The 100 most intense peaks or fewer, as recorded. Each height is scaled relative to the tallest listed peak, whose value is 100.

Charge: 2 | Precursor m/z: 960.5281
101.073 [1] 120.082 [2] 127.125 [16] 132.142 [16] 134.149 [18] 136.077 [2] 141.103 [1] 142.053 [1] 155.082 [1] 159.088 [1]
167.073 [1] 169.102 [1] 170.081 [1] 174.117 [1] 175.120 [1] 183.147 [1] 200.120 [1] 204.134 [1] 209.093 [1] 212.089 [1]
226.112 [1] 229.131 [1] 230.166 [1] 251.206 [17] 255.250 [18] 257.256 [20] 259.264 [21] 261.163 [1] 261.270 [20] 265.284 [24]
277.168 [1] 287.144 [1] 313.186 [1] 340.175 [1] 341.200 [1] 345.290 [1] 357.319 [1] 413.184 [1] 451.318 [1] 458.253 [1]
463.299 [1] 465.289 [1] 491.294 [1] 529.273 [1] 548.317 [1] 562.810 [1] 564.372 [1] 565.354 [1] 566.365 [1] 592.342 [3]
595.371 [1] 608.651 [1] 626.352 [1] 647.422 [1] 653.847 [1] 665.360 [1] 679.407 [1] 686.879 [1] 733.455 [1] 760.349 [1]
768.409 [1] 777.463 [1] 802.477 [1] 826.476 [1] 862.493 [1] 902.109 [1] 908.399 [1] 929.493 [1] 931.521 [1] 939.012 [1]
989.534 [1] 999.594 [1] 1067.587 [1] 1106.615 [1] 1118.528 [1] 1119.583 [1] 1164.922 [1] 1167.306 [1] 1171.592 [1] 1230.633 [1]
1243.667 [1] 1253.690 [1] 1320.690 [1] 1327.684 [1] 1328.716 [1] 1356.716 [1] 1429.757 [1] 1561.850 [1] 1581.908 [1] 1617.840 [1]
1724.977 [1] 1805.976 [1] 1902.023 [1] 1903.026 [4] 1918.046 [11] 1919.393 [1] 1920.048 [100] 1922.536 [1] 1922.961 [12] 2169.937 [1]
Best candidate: [TMTpro]-WTPIEYFNNK[TMTpro]
Est. probability: 0.90
Explained intensity: 48% | Bonds covered: 7 of 9 | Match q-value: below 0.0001 | Stretches of unproven order: P3-I4
Assignments: precursor 1920.048 | tag reporter 134.149 | tag reporter 132.142 | tag reporter 127.125 | b2 592.342 | immonium F 120.082 | immonium Y 136.077 | b1 491.294 | y9 1429.757 | b5 931.521 | y3 679.407 | b4 802.477 | y8 1328.716 | y4 826.476 | y1 451.318 | y5 989.534 | a1 463.299

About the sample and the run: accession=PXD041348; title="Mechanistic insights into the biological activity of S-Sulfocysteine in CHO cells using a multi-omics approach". The sample originates from Cricetulus griseus. Protease for the digest: trypsin. The mass spectrometer was timsTOF Pro.